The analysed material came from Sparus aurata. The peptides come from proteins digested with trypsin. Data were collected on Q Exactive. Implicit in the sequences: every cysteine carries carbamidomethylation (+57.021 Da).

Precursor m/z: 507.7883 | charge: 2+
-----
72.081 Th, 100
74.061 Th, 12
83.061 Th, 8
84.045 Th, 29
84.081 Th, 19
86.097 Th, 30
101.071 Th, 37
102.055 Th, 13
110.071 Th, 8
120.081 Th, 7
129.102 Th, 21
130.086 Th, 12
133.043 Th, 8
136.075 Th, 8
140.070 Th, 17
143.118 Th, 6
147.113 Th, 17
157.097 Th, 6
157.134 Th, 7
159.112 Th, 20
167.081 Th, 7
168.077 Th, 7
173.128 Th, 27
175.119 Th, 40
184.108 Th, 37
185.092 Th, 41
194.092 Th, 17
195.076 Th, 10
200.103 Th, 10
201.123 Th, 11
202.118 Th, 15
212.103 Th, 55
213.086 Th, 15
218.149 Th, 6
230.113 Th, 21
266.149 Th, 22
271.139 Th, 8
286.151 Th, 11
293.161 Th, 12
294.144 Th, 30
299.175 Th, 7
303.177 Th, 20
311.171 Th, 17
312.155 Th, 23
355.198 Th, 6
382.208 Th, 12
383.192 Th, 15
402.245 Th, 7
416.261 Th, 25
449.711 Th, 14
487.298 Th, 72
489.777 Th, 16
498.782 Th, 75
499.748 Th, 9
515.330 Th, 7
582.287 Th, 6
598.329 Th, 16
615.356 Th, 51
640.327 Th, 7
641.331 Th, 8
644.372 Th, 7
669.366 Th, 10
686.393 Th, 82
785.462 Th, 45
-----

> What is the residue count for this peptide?
It contains 9 residues.

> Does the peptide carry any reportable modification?
Modifications to report: none.

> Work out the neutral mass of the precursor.
1013.562 Da, where the mass equals 2 times (m/z − 1.00728).

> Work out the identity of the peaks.
y1 +R 175.12, y2 +Q 303.18, y3 +I 416.26, y4 +A 487.30, y5 +Q 615.36, y6 +A 686.39, y7 +V 785.46, b2 +QT 230.11, y2-NH3 286.15, y5-NH3 598.33, y6-NH3 669.37, b2-H2O 212.10, b2-NH3 213.09, b3-H2O 311.17, b3-NH3 312.16, b4-H2O 382.21, b4-NH3 383.19, b6-NH3 582.29, a1 101.07, a2 202.12, parent-H2O++ 498.78, internal TV-CO 173.13, internal AQ 200.10, internal TV 201.12, internal AQA 271.14, imm. V 72.08, imm. T 74.06, imm. Q-NH3 84.05, imm. L/I 86.10

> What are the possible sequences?
QTVAQAIQR 99%

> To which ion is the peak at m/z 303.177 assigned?
What appears at m/z 303.177 is y2, namely the last 2 residues (QR), charge 1+.

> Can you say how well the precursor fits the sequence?
The deviation from the calculated m/z of 507.7882 is +0.3 ppm.

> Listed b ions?
b2.